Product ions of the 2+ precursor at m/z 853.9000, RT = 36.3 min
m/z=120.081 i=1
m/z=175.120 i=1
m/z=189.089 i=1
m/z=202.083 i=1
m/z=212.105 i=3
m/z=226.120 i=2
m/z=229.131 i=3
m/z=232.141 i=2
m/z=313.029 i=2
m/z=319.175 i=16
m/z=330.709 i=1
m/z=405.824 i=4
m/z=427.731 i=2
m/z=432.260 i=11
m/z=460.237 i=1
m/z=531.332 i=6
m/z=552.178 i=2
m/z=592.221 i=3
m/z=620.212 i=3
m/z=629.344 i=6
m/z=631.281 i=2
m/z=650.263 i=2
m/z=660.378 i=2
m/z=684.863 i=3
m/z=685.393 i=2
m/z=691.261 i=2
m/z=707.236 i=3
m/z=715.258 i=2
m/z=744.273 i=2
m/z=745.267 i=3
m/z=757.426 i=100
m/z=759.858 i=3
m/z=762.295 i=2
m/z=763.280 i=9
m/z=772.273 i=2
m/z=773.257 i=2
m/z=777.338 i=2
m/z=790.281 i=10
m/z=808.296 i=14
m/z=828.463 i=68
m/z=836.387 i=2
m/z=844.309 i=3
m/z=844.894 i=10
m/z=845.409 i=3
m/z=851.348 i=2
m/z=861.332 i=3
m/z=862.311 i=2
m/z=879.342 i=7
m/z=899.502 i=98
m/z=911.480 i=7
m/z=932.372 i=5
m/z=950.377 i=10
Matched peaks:
175.120	y1+
212.105	internal PN
232.141	y2+
319.175	y3+
432.260	y4+
531.332	y5+
660.378	y6+
757.426	y7+
790.281	b7-H2O+
808.296	b7+
828.463	y8+
844.894	precursor-H2O++
861.332	b8-H2O+
862.311	b8-NH3+
879.342	b8+
899.502	y9+
932.372	b9-H2O+
950.377	b9+
Candidate: (ac)-SC(cam)GSPNYAAPEVISGR
Confidence in the match: 0.99
Modified residues: acetylation on the N-terminus and carbamidomethylation on C2
Theoretical neutral mass: 1705.7730 Da
Precursor error: +7.3 ppm
Intensity explained: 80%
Neutral mass: 1705.785 Da

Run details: In terms of species, the sample is from Homo sapiens. Ions fragmented via HCD.